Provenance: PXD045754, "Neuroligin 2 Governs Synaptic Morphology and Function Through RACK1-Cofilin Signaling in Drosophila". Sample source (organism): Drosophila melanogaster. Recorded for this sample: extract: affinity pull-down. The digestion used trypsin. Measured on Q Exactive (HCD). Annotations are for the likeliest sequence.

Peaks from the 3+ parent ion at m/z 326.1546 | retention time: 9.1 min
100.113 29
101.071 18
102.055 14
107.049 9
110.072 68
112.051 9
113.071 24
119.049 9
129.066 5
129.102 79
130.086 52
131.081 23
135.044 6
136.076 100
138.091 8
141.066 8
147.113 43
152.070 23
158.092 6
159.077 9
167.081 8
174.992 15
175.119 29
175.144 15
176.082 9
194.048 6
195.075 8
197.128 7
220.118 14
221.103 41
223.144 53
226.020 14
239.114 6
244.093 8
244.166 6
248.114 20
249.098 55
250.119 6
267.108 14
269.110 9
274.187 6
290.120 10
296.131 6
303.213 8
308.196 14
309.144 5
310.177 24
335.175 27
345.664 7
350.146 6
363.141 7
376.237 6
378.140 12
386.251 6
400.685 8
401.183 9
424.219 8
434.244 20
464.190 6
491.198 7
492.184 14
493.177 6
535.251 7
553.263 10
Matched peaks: 101.07 = imm(Q), 102.06 = imm(E), 110.07 = imm(H), 129.10 = y1-H2O, 130.09 = y1-NH3, 131.08 = a2, 136.08 = imm(Y), 141.07 = b2-H2O, 147.11 = y1, 159.08 = b2, 310.18 = y2, 345.66 = y5++, 400.69 = y6-H2O++, 401.18 = y6-NH3++, 424.22 = y3, 535.25 = y4-H2O, 553.26 = y4
Putative peptide: GTQHENYK (high)
PTMs: none; Formula: C41H61N13O15; Monoisotopic mass: 975.4410 Da; Mass error: +1.0 ppm; Intensity explained: 43%; Protein: Sodium/potassium-transporting ATPase subunit beta-2 (nrv2, Q24048); Order taken from the database: G1-T2